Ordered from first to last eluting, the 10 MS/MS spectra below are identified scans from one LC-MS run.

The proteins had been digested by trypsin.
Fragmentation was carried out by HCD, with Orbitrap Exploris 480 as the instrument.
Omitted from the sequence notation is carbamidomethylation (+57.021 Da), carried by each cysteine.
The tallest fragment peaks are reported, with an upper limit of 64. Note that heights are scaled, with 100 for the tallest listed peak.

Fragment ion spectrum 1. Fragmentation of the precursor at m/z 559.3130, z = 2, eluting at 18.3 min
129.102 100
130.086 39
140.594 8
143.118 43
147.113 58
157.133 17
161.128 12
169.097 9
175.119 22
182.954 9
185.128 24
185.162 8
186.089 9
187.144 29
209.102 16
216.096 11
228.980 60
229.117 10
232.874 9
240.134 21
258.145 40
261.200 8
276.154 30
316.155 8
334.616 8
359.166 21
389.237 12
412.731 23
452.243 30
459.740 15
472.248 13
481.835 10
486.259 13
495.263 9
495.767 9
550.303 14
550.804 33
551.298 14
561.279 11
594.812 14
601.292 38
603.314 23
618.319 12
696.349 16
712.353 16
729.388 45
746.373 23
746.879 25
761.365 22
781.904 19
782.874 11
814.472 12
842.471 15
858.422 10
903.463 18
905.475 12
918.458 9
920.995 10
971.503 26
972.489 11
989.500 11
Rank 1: RSDIEKLEK
Chance of being right: 98%
Calculated mass: 1116.6139 Da | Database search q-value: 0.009
Explained peaks:
147.113 y1
276.154 y2
389.237 y3
359.166 b3
472.248 b4
601.292 b5
729.388 b6
842.471 b7
971.503 b8
486.259 b8^2
129.102 y1-H2O
130.086 y1-NH3
258.145 y2-H2O
712.353 b6-NH3
412.731 b7-H2O^2
814.472 a7
550.303 parent-H2O^2
550.804 parent-NH3^2

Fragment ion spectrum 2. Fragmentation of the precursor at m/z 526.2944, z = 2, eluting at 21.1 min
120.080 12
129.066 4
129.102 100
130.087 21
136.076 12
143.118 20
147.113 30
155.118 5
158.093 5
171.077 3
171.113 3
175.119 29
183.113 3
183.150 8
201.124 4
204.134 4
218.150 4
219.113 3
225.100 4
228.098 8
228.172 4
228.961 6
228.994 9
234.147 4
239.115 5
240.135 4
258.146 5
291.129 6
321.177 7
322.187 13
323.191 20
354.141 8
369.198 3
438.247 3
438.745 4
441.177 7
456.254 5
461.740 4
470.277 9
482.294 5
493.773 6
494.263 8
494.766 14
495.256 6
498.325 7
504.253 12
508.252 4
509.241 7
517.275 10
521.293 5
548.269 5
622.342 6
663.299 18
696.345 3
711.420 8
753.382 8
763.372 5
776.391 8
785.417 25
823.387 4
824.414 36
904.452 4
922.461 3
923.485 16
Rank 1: KVAMTSLSSK
Chance of being right: 99%
Calculated mass: 1050.5743 Da | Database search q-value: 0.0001
Explained peaks:
147.113 y1
234.147 y2
321.177 y3
521.293 y5
622.342 y6
753.382 y7
824.414 y8
923.485 y9
228.172 b2
129.102 y1-H2O
130.087 y1-NH3

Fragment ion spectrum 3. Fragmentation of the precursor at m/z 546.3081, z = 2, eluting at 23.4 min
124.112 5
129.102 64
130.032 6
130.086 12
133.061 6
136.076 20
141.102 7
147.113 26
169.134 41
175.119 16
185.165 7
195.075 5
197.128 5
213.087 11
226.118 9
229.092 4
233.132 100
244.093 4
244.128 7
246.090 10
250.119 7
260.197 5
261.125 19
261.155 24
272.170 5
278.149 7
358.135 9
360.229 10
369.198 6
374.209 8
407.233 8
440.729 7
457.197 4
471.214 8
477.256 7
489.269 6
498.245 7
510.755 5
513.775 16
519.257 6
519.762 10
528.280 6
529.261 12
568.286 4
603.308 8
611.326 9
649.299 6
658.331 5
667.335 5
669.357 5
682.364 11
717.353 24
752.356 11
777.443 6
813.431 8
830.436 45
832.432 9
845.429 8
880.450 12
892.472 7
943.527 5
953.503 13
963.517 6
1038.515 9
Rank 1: KADGTPVYIK
Chance of being right: 90%
Calculated mass: 1090.6023 Da | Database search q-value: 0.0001
Explained peaks:
147.113 y1
260.197 y2
777.443 y7
892.472 y8
963.517 y9
669.357 b7
832.432 b8
129.102 y1-H2O
130.086 y1-NH3
136.076 Y immonium

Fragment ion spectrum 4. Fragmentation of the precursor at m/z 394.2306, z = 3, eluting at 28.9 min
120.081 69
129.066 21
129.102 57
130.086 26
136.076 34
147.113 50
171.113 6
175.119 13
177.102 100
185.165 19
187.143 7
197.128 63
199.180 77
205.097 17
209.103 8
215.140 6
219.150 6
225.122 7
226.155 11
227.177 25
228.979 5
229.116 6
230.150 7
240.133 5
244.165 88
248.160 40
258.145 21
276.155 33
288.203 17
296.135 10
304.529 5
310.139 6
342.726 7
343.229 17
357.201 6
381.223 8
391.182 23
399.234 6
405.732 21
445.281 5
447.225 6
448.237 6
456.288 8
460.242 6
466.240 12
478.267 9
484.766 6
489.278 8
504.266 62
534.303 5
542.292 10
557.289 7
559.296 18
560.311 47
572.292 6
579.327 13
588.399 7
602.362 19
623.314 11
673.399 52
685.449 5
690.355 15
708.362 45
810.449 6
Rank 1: IVSAHALLNSR
Chance of being right: 90%
Calculated mass: 1179.6724 Da | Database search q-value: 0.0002
Explained peaks:
175.119 y1
489.278 y4
602.362 y5
673.399 y6
810.449 y7
405.732 y7^2
484.766 y9^2
534.303 y10^2
579.327 b6
185.165 a2

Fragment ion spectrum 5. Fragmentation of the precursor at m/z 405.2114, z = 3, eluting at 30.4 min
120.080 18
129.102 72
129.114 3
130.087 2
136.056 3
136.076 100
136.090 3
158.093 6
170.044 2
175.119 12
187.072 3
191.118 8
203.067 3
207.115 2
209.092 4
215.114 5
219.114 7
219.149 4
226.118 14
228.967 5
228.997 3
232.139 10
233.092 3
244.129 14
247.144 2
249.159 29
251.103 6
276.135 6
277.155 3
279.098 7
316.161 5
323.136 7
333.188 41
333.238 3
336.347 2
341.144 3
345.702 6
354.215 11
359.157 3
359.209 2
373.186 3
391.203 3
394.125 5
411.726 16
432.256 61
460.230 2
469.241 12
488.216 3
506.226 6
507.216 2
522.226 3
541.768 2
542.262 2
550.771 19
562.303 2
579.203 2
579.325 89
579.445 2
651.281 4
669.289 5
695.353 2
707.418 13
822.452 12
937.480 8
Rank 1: LYDDKFVTGR
Chance of being right: 90%
Alternatives: IYDDKFVTGR (prob. 10%)
I/L variants: identical fragment masses.
Calculated mass: 1212.6139 Da | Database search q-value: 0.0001
Explained peaks, assuming the first:
175.119 y1
232.139 y2
333.188 y3
432.256 y4
579.325 y5
707.418 y6
354.215 y6^2
822.452 y7
411.726 y7^2
937.480 y8
469.241 y8^2
550.771 y9^2
277.155 b2
507.216 b4
158.093 y1-NH3
215.114 y2-NH3
316.161 y3-NH3
562.303 y5-NH3
345.702 y6-NH3^2
460.230 y8-H2O^2
541.768 y9-H2O^2
542.262 y9-NH3^2
249.159 a2
219.149 internal FV-CO
244.129 internal DK
247.144 internal FV
251.103 internal YD-CO
279.098 internal YD
359.157 internal DDK
394.125 internal YDD
506.226 internal DDKF
120.080 F immonium
129.114 R immonium
136.076 Y immonium

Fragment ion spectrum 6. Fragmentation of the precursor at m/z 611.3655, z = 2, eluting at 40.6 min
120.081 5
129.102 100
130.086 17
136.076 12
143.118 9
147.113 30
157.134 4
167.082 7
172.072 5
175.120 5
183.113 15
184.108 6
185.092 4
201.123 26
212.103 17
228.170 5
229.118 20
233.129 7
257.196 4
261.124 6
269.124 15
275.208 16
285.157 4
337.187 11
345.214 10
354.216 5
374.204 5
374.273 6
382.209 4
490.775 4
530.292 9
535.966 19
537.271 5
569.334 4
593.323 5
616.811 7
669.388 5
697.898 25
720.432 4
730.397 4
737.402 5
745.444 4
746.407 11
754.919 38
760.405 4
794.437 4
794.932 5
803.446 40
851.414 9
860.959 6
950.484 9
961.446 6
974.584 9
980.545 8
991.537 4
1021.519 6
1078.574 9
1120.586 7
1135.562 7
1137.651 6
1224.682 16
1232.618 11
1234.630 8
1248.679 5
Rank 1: KIPYIYVPTK
Chance of being right: 90%
Calculated mass: 1220.7169 Da | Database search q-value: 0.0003
Explained peaks:
147.113 y1
345.214 y3
720.432 y6
980.545 y8
490.775 y8^2
974.584 b8
129.102 y1-H2O
130.086 y1-NH3
136.076 Y immonium

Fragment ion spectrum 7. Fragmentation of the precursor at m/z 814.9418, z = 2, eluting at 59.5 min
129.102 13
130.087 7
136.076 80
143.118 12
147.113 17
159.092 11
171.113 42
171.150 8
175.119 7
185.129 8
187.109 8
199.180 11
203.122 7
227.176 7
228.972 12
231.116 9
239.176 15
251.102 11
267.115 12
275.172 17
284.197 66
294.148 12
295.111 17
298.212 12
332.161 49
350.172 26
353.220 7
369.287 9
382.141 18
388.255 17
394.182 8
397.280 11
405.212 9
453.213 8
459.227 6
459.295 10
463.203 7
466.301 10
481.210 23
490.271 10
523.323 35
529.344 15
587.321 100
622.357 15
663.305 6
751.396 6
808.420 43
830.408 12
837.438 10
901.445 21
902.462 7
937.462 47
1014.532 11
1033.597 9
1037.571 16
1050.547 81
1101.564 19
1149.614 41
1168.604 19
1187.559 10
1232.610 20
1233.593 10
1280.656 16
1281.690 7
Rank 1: VALIMSLANEPPVM[Oxidation]K
Chance of being right: 99%
Calculated mass: 1627.8677 Da | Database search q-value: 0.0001
Explained peaks:
147.113 y1
294.148 y2
490.271 y4
587.321 y5
830.408 y7
901.445 y8
1014.532 y9
1101.564 y10
1232.610 y11
171.113 b2
284.197 b3
397.280 b4
129.102 y1-H2O
130.087 y1-NH3
523.323 y5-CH4SO
1168.604 y11-CH4SO
1281.690 y12-CH4SO
143.118 a2
369.287 a4
298.212 internal ALI
Likely interfering peptide: VSYMVIEGEYALGAK (2+), giving b2 187.109, y3 275.172, b3 350.172, y4 388.255, y5 459.295, b4 481.210, y6 622.357, y7 751.396, y8 808.420, y9 937.462, y10 1050.547, y11 1149.614, y12 1280.656

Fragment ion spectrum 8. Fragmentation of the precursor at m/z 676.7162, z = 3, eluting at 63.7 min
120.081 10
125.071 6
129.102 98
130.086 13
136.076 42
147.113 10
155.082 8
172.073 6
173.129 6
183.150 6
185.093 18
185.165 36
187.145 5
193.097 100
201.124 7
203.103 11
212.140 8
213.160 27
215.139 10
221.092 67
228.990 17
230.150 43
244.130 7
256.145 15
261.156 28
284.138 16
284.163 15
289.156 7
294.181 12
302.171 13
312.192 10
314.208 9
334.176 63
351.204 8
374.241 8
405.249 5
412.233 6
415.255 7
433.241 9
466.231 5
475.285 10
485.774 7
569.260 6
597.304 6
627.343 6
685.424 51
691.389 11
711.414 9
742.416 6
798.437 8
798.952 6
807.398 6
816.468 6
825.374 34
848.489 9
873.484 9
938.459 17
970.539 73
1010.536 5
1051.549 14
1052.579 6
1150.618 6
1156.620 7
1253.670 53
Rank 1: GYLVITKPWPGMPLTINK
Chance of being right: 99%
Calculated mass: 2027.1278 Da | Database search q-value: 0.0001
Explained peaks:
147.113 y1
261.156 y2
374.241 y3
475.285 y4
685.424 y6
816.468 y7
873.484 y8
970.539 y9
485.774 y9^2
1156.620 y10
1253.670 y11
627.343 y11^2
691.389 y12^2
221.092 b2
334.176 b3
433.241 b4
129.102 y1-H2O
130.086 y1-NH3
244.130 y2-NH3
193.097 a2
405.249 a4
155.082 internal PG
185.165 internal LV-CO
187.145 internal IT-CO
212.140 internal TK-H2O
213.160 internal LV
215.139 internal IT
230.150 internal TK
256.145 internal PW-CO
284.138 internal PW
294.181 internal PLT-H2O
312.192 internal PLT
314.208 internal VIT
412.233 internal KPW
597.304 internal PGMPLT
136.076 Y immonium

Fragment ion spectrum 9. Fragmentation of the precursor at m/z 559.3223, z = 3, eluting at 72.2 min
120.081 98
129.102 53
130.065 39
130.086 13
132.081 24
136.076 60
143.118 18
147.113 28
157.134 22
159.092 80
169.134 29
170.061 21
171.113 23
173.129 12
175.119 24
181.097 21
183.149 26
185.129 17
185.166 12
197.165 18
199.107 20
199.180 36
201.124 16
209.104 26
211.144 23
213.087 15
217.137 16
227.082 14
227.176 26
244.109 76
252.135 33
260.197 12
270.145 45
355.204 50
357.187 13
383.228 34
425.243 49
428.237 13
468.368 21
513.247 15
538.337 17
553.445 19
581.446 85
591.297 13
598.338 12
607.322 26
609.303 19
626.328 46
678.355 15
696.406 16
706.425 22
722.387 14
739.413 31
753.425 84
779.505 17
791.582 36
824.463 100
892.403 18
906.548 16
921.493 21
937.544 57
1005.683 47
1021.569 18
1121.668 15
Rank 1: WGIPTAILAGDLLHAK
Chance of being right: 99%
Calculated mass: 1674.9457 Da | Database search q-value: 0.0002
Explained peaks:
147.113 y1
355.204 y3
696.406 y6
753.425 y7
824.463 y8
937.544 y9
1121.668 y11
244.109 b2
626.328 b6
739.413 b7
129.102 y1-H2O
130.086 y1-NH3
201.124 y2-NH3
598.338 a6
252.135 internal PTA-H2O
270.145 internal PTA
383.228 internal IPTA
159.092 W immonium

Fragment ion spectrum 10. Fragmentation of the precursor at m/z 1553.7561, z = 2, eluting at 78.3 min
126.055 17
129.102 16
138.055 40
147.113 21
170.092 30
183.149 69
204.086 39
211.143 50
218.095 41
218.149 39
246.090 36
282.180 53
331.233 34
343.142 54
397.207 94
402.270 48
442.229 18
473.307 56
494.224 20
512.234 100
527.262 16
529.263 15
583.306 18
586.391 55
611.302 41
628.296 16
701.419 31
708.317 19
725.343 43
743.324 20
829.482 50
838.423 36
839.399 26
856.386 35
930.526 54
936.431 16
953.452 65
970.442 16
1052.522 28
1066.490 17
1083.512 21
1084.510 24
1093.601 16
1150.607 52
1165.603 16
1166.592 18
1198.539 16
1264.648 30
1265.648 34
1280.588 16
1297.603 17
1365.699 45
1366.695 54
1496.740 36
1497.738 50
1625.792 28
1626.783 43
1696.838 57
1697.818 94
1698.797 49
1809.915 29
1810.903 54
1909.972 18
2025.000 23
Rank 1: NMPLADDVNLDVIAEMTNGYTGADIAALAK
Chance of being right: 99%
Calculated mass: 3105.4999 Da | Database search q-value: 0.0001
Explained peaks:
147.113 y1
218.149 y2
331.233 y3
402.270 y4
473.307 y5
586.391 y6
701.419 y7
829.482 y9
930.526 y10
1150.607 y12
1264.648 y13
1365.699 y14
1496.740 y15
1625.792 y16
1809.915 y18
246.090 b2
343.142 b3
527.262 b5
856.386 b8
1083.512 b10
1198.539 b11
1297.603 b12
129.102 y1-H2O
1166.592 y23-H2O^2
1066.490 b10-NH3
1280.588 b12-NH3
218.095 a2
183.149 internal PL-CO
211.143 internal PL
282.180 internal PLA
397.207 internal PLAD
442.229 internal DVNL
512.234 internal PLADD
611.302 internal PLADDV
1084.510 b10 M+1
1265.648 y13 M+1
1366.695 y14 M+1
1497.738 y15 M+1
1626.783 y16 M+1